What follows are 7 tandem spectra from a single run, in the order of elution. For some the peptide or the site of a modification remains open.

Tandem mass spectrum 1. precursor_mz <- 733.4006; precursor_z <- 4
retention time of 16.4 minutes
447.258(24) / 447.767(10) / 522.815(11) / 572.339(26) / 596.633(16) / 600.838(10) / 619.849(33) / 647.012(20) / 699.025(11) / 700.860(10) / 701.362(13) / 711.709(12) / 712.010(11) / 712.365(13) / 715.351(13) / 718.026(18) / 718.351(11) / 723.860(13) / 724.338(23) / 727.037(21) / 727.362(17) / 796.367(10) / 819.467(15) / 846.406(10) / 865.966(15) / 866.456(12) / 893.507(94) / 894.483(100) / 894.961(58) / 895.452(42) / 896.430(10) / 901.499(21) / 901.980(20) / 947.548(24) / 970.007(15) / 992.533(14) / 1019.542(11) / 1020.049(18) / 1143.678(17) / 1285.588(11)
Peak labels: y8 = 893.507, y8++ = 447.258, y11++ = 600.838, y18+++ = 596.633, b7 = 819.467, b8 = 947.548, b9++ = 522.815, b10 = 1143.678, b10++ = 572.339, b17++ = 865.966, b19++ = 970.007, b19+++ = 647.012, b20++ = 1019.542, b21+++ = 712.365, b20++ isotope = 1020.049
Candidate: VRPHTVEKPVPSSSGGDAHVPHGSQVIR
Probability: 0.60

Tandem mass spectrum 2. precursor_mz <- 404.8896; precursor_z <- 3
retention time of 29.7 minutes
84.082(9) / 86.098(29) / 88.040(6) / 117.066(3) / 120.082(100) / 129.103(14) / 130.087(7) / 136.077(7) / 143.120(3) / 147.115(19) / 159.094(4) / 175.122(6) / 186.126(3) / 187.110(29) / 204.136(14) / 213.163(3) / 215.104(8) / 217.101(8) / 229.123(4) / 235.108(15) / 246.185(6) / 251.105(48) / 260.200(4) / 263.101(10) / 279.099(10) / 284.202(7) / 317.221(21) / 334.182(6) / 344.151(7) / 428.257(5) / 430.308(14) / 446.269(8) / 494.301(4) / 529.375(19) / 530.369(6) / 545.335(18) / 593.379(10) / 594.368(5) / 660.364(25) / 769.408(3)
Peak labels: y1 = 147.115, y5 = 545.335, y7 = 769.408, y1-H2O = 129.103, y1-NH3 = 130.087, a2 = 117.066, K-NH3 immonium = 84.082, L/I immonium = 86.098, D immonium = 88.040, W immonium = 159.094
Candidate: SGLWHSGLIDK
Probability: 0.55
Not ruled out: DFISRFEGLK with an M+1 precursor (0.05)

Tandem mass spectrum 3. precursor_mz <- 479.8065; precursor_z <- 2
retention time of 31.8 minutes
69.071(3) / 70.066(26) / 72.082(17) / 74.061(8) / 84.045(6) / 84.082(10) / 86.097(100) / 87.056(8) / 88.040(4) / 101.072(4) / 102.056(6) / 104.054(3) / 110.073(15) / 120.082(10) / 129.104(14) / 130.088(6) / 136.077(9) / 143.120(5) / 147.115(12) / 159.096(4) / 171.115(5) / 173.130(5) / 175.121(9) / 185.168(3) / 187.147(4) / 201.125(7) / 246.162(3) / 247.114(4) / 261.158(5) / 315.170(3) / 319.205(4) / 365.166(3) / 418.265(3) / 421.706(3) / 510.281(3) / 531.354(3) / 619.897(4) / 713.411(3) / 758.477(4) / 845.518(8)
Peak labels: y1 = 147.115, y3 = 319.205, y4 = 418.265, y5 = 531.354, y7 = 758.477, y8 = 845.518, b2 = 201.125, b3 = 315.170, y1-H2O = 129.104, y1-NH3 = 130.088, a2 = 173.130, internal VA-CO = 143.120, internal VA = 171.115, V immonium = 72.082, T immonium = 74.061, K-NH3 immonium = 84.082, L/I immonium = 86.097, N immonium = 87.056
Candidate: ISNLLVATK
Probability: 0.99

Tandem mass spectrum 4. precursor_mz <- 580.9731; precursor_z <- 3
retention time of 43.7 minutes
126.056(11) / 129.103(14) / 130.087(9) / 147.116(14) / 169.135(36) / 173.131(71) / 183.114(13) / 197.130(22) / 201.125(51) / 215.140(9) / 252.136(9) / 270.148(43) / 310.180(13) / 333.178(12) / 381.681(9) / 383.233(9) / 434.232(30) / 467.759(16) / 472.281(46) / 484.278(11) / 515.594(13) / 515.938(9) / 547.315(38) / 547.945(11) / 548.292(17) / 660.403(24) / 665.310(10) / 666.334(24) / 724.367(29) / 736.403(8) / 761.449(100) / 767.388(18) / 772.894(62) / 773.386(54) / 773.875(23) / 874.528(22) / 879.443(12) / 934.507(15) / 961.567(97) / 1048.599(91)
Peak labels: y1 = 147.116, y2 = 310.180, y5 = 666.334, y6 = 767.388, y13++ = 772.894, y13+++ = 515.594, y14+++ = 547.945, b2 = 197.130, b7 = 724.367, y1-H2O = 129.103, y1-NH3 = 130.087, a2 = 169.135
Candidate: VPPPGFEHITPMQYK
Probability: 0.90

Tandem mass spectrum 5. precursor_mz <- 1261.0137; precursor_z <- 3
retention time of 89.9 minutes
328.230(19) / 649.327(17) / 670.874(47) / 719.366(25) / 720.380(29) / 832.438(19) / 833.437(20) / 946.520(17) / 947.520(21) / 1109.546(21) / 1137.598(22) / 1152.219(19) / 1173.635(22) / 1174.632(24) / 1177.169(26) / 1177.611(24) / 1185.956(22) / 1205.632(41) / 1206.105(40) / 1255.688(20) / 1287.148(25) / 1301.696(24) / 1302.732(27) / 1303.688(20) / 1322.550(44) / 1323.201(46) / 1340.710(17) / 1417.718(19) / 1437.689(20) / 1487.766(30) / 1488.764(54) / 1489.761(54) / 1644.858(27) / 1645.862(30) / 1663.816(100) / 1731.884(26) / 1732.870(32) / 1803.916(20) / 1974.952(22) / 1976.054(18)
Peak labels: y13++ = 670.874, y23++ = 1205.632, y24++ = 1287.148, b34++ = 1803.916, y11-NH3 = 1137.598
Candidate: LITKPQNLNDAYGPPSNFLEIDVSNPQTVGVGR[Methyl]GR
Probability: 0.30

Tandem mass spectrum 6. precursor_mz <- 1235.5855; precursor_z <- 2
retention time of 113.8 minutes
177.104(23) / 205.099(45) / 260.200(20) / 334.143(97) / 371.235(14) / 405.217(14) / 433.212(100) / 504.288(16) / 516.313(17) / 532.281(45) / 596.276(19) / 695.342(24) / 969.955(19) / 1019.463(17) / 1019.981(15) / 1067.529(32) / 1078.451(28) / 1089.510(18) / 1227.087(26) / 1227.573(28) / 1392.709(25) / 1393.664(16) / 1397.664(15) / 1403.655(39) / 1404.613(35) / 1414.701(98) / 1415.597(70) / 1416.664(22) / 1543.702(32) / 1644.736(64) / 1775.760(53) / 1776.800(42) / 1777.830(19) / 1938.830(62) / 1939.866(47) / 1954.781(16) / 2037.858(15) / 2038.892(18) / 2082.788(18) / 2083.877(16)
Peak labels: y2 = 260.200, y4 = 516.313, y8 = 1067.529, y11 = 1392.709, y12 = 1543.702, y13 = 1644.736, y15 = 1938.830, y15++ = 969.955, y16++ = 1019.463, b2 = 205.099, b3 = 334.143, b4 = 433.212, b5 = 532.281, b6 = 695.342, b9 = 1078.451, y3-NH3 = 371.235, a2 = 177.104, a4 = 405.217, a5 = 504.288
Candidate: GFEVVYMTEPIDEYC[Carbamidomethyl]VQQLK with a sodium ion in place of a proton (+21.982 Da) (unlocalised)
Probability: 0.90

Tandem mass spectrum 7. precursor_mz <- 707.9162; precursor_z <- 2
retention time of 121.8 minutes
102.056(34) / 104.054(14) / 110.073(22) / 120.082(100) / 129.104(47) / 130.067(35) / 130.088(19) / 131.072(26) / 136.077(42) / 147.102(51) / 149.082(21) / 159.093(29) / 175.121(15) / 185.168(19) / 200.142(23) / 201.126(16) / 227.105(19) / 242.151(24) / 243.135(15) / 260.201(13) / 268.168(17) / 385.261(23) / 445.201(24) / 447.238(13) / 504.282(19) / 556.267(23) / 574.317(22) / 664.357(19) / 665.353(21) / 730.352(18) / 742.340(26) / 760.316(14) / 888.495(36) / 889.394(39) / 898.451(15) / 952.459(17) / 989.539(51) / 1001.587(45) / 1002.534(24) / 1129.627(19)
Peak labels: y1 = 175.121, y3 = 385.261, y7 = 888.495, y8 = 1001.587, y9 = 1129.627, b3-H2O = 268.168, F immonium = 120.082
Candidate: ATIQLDFQLPIR
Probability: 0.80

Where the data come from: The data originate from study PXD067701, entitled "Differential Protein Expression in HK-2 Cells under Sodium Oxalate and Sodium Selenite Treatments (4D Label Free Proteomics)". organism=Homo sapiens. Experimental condition: strain: HK-2; material: cells. The protein sample was treated with trypsin for digestion. Note that the data were acquired on Q Exactive with HCD fragmentation.